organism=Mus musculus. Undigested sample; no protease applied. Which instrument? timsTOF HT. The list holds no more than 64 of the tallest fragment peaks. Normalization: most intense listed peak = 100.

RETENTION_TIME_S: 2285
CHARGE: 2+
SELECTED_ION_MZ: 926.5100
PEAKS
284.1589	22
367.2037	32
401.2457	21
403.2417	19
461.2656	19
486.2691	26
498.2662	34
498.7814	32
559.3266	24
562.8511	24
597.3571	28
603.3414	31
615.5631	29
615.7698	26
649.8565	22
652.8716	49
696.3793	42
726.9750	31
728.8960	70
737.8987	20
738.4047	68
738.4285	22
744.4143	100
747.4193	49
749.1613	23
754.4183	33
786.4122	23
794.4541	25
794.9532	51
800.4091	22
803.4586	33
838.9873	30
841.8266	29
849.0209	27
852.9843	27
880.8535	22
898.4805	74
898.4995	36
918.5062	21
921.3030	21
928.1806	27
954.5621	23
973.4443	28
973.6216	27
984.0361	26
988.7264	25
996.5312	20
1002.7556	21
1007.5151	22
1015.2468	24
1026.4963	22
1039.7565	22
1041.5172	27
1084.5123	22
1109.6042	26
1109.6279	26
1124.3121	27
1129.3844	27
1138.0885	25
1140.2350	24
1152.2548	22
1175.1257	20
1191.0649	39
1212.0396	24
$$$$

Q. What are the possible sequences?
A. EISRAQNVPLPVSTLVE 0.98

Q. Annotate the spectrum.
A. y7 (744.4143) | b8 (898.4805) | b14-NH3++ (738.4047) | b15-NH3++ (794.9532) | b12++ (652.8716) | b13++ (696.3793) | b9++ (498.2662) | b15++ (803.4586) | b11++ (603.3414) | b16++ (852.9843) | b4 (486.2691) | b15-H2O++ (794.4541) | y9 (954.5621) | b14-H2O++ (737.8987) | y4 (461.2656)

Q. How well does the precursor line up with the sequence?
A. Expected m/z 926.5124; deviation -2.6 ppm.